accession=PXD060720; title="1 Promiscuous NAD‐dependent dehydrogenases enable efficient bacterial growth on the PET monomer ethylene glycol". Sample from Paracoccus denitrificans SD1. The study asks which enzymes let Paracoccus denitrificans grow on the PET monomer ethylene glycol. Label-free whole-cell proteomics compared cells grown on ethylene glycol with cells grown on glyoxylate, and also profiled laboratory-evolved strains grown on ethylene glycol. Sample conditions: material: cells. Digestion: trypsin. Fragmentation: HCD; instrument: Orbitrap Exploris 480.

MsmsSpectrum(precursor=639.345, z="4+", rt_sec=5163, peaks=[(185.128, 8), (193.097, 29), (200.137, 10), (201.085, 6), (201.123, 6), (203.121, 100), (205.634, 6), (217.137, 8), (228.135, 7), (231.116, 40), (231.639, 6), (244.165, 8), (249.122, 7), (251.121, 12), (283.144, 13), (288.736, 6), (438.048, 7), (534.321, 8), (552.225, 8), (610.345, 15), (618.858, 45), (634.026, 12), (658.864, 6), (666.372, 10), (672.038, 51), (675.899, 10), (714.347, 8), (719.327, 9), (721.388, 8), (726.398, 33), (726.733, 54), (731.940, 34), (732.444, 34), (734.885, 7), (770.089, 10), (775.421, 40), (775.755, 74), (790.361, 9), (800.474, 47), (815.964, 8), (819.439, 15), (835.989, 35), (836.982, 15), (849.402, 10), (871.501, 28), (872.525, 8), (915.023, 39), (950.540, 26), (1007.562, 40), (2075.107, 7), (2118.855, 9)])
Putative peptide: VMFYNASAAHLLPGIALDRPIER
How sure: 90%
Modifications: none; Formula: C116H184N32O31S; Backbone bonds with an ion: 10 of 22; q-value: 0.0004; Measured neutral mass: 2553.351 Da
Labelled peaks: {"185.128": "internal IA", "203.121": "a(2)", "231.116": "b(2)", "610.345": "y(17) 3+", "618.858": "y(11) 2+", "634.026": "y(18) 3+", "672.038": "y(19) 3+", "726.398": "y(20) 3+", "726.733": "y(20) 3+ isotope", "731.940": "y(13) 2+", "732.444": "y(13) 2+ isotope", "775.421": "y(21) 3+", "775.755": "y(21) 3+ isotope", "800.474": "y(14) 2+", "835.989": "y(15) 2+", "871.501": "y(16) 2+", "915.023": "y(17) 2+", "950.540": "y(18) 2+", "1007.562": "y(19) 2+"}